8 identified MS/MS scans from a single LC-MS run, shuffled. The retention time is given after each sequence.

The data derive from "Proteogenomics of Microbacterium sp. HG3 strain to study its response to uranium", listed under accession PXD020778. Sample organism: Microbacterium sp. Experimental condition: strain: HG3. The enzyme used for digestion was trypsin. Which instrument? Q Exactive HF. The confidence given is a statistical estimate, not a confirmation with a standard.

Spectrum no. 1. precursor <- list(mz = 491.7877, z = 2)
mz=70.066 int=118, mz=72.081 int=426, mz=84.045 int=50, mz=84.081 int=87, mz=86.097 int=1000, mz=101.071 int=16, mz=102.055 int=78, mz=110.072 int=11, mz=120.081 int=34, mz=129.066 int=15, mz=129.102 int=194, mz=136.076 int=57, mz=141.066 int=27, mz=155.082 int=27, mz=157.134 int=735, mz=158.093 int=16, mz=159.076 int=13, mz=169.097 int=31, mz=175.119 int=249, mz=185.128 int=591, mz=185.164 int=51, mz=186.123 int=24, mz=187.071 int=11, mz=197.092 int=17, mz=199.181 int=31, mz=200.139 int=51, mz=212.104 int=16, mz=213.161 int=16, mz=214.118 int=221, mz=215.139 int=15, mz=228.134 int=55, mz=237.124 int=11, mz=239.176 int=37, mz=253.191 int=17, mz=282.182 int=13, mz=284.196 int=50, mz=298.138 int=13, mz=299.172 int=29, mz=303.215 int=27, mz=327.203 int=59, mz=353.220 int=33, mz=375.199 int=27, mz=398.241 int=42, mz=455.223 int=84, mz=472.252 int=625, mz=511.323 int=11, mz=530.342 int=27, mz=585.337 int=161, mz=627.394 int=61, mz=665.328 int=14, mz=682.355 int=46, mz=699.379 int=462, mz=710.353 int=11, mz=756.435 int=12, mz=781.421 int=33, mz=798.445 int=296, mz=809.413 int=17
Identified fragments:
175.119 y1 +R
375.199 y3 +AE
472.252 y4 +P
585.337 y5 +L
699.379 y6 +N
798.445 y7 +V
185.128 b2 +AL
284.196 b3 +V
398.241 b4 +N
511.323 b5 +L
158.093 y1-17
455.223 y4-17
682.355 y6-17
781.421 y7-17
157.134 a2
169.097 internal PA
185.164 internal LV-28
186.123 internal VN-28
200.139 internal NL-28
213.161 internal LV
214.118 internal VN
228.134 internal NL
282.182 internal LPA
298.138 internal PAE
327.203 internal LVN
70.066 immonium P
72.081 immonium V
84.045 immonium E-18
86.097 immonium L/I
102.055 immonium E
Peptide call: ALVNLPAER - 99%
tR = 45.6 min

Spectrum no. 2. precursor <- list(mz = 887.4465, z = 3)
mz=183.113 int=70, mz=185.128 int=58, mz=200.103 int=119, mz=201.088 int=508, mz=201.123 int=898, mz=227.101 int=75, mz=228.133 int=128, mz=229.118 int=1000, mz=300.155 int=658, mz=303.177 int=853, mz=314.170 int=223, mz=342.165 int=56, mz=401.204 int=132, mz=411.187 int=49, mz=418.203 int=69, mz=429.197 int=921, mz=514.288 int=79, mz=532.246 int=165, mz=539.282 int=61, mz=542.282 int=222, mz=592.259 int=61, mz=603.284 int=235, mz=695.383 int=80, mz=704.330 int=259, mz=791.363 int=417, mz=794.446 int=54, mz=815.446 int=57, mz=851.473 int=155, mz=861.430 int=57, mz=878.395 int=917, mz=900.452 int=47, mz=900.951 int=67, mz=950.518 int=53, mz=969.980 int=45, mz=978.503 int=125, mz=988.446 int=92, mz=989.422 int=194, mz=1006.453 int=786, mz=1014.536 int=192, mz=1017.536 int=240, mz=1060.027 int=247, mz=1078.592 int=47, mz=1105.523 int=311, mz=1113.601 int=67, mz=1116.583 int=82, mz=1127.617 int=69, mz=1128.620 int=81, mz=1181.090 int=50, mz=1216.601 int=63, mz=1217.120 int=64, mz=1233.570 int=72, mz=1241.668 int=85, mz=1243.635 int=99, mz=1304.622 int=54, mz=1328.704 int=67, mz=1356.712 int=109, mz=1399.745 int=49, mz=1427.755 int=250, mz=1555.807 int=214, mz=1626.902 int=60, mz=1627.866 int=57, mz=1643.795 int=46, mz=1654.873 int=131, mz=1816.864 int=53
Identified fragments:
303.177 y3 +GAR
418.203 y4 +D
532.246 y5 +N
603.284 y6 +A
704.330 y7 +T
791.363 y8 +S
878.395 y9 +S
1006.453 y10 +Q
1105.523 y11 +V
1233.570 y12 +Q
1304.622 y13 +A
1643.795 y16 +PEI
900.452 y17^2 +R
978.503 y19^2 +GV
1060.027 y20^2 +Y
1181.090 y22^2 +EI
1216.601 y23^2 +A
229.118 b2 +DL
300.155 b3 +A
429.197 b4 +E
542.282 b5 +I
861.430 b8 +YGV
1017.536 b9 +R
1243.635 b11 +PE
1356.712 b12 +I
1427.755 b13 +A
1555.807 b14 +Q
1654.873 b15 +V
988.446 y10-18
989.422 y10-17
969.980 y19-17^2
411.187 b4-18
201.123 a2
401.204 a4
514.288 a5
185.128 internal LA
200.103 internal AQ
201.088 internal AE
227.101 internal PE
228.133 internal QV
314.170 internal LAE
539.282 internal PEIAQ
900.951 y17^2 iso1
Peptide call: DLAEIYGVRPEIAQVQSSTANDGAR - 99%
tR = 74.3 min

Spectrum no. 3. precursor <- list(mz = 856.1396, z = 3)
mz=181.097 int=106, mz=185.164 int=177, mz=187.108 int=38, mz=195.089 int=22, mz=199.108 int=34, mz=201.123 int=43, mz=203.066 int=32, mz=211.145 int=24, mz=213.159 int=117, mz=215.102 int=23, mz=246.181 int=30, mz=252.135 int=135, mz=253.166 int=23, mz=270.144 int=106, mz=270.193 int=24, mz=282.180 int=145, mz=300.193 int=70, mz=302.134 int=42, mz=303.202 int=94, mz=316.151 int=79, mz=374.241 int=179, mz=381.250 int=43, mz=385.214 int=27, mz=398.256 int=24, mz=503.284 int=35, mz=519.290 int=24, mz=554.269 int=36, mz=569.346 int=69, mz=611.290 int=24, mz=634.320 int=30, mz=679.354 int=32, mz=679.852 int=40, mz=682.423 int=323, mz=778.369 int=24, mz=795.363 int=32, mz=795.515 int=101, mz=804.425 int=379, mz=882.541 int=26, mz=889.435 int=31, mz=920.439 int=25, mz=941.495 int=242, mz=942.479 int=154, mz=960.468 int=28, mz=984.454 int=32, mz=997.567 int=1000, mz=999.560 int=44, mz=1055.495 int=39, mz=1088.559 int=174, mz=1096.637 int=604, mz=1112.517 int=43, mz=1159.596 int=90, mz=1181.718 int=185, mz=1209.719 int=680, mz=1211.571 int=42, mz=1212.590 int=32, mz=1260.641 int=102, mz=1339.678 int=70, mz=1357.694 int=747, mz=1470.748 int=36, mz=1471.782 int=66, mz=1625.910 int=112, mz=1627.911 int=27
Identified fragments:
246.181 y2 +VK
303.202 y3 +G
374.241 y4 +A
503.284 y5 +E
634.320 y6 +M
804.425 y8 +GL
941.495 y9 +H
1088.559 y10 +F
1159.596 y11 +A
1260.641 y12 +T
1357.694 y13 +P
679.354 y13^2
270.193 b2 +IR
385.214 b3 +D
569.346 b5 +LA
682.423 b6 +L
795.515 b7 +L
398.256 b7^2
882.541 b8 +S
997.567 b9 +D
1096.637 b10 +V
1209.719 b11 +L
1625.910 b15
1339.678 y13-18
253.166 b2-17
181.097 internal PT-18
185.164 internal VL-28
187.108 internal DV-28
195.089 internal HG
199.108 internal PT
201.123 internal LS
203.066 internal SD
211.145 internal LP
213.159 internal VL
215.102 internal DV
252.135 internal PTA-18
270.144 internal PTA
302.134 internal SDV
316.151 internal LSD
554.269 internal PTAFH
611.290 internal PTAFHG
679.852 y13^2 iso1
Peptide call: IRDLALLSDVLPTAFHGLMEAGVK - 99%
tR = 110.7 min

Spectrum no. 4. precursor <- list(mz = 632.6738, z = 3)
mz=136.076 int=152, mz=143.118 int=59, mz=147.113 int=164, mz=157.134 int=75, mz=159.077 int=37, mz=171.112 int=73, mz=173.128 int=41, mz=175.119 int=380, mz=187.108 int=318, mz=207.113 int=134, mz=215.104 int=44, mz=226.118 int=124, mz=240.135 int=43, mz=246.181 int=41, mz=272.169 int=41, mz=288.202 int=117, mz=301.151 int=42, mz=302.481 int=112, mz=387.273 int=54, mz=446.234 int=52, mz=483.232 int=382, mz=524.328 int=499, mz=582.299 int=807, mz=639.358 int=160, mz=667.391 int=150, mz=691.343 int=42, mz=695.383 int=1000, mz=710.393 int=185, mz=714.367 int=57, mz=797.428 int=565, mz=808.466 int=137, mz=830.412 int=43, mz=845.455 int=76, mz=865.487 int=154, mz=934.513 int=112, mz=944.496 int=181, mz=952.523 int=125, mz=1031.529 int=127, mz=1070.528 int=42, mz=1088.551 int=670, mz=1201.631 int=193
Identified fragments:
175.119 y1 +R
288.202 y2 +I
387.273 y3 +V
524.328 y4 +H
639.358 y5 +D
710.393 y6 +A
797.428 y7 +S
944.496 y8 +F
1031.529 y9 +S
1088.551 y10 +G
1201.631 y11 +I
483.232 b4
582.299 b5 +V
695.383 b6 +I
808.466 b7 +I
865.487 b8 +G
952.523 b9 +S
1070.528 y10-18
934.513 b9-18
667.391 a6
143.118 internal IG-28
159.077 internal SA
171.112 internal IG
187.108 internal DV-28
215.104 internal DV
Peptide call: RNPDVIIGSFSADHVIR - 99%
tR = 55.5 min

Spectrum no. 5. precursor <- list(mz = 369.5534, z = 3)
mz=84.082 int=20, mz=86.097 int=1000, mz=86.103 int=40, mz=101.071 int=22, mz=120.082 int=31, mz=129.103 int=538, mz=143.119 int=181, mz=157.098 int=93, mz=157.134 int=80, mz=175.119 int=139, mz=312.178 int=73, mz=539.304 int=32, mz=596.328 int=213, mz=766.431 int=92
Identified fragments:
175.119 y1 +R
312.178 y2 +H
539.304 y4 +QV
596.328 y5 +G
766.431 y7 +GI
157.098 b2 +GV
129.103 a2
86.097 immonium L/I
101.071 immonium Q
Peptide call: GVIAGIGQVHR - 99%
tR = 27.9 min

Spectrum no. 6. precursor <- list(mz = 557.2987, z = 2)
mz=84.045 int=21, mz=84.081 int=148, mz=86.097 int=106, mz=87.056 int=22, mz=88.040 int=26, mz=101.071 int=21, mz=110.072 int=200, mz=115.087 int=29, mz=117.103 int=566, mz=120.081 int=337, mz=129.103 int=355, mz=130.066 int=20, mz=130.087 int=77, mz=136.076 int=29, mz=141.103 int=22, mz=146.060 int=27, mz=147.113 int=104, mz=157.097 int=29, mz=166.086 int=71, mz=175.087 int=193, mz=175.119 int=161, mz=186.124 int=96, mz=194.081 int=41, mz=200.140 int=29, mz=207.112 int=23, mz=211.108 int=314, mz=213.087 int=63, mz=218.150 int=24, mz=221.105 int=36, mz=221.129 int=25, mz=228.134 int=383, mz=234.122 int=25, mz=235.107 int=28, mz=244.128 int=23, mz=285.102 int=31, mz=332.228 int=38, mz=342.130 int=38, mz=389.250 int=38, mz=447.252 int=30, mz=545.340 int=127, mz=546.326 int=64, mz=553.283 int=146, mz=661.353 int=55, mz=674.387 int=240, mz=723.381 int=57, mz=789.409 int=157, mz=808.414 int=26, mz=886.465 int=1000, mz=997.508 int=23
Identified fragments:
175.119 y1 +R
389.250 y3 +TI
545.340 y5 +GV
674.387 y6 +E
789.409 y7 +D
886.465 y8 +P
228.134 b2 +VQ
997.508 y9-17
211.108 b2-17
200.140 a2
129.103 internal GV-28
157.097 internal GV
213.087 internal PD
342.130 internal PDE
84.045 immonium E-18
86.097 immonium L/I
88.040 immonium D
101.071 immonium Q
Peptide call: VQPDEGVTIR - 99%
tR = 26.5 min

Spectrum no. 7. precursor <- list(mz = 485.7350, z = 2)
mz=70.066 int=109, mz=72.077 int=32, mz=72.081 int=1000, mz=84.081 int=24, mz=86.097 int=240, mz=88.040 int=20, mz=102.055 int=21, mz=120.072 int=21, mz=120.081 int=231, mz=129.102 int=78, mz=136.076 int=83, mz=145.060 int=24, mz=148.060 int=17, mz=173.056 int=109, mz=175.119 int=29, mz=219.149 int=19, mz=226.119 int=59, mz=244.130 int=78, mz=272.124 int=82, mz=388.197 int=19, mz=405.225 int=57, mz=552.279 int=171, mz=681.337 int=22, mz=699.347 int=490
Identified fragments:
148.060 y1 +E
552.279 y4 +TRF
699.347 y5 +F
173.056 b2 +DG
272.124 b3 +V
681.337 y5-18
88.040 a1
145.060 a2
244.130 a3
405.225 internal FTR
72.081 immonium V
102.055 immonium E
120.081 immonium F
Peptide call: DGVFTRFE - 99%
tR = 65.2 min

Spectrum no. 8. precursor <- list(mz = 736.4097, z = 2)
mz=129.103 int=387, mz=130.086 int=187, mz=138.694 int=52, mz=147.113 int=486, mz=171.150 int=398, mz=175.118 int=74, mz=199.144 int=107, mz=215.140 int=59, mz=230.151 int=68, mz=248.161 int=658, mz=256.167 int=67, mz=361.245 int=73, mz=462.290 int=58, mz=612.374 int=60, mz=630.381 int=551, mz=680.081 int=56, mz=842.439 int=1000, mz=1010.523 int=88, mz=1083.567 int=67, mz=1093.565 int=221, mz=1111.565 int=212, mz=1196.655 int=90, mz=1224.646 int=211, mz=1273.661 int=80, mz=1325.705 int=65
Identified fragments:
147.113 y1 +K
248.161 y2 +T
361.245 y3 +L
462.290 y4 +T
630.381 y6 +PA
1273.661 y12
199.144 b2 +VV
256.167 b3 +G
612.374 b6 +ISR
842.439 b8 +DD
1010.523 b10 +PA
1111.565 b11 +T
1224.646 b12 +L
1325.705 b13 +T
129.103 y1-18
130.086 y1-17
230.151 y2-18
1093.565 b11-18
171.150 a2
1196.655 a12
215.140 internal TL
Peptide call: VVGISRDDPATLTK - 99%
tR = 30.6 min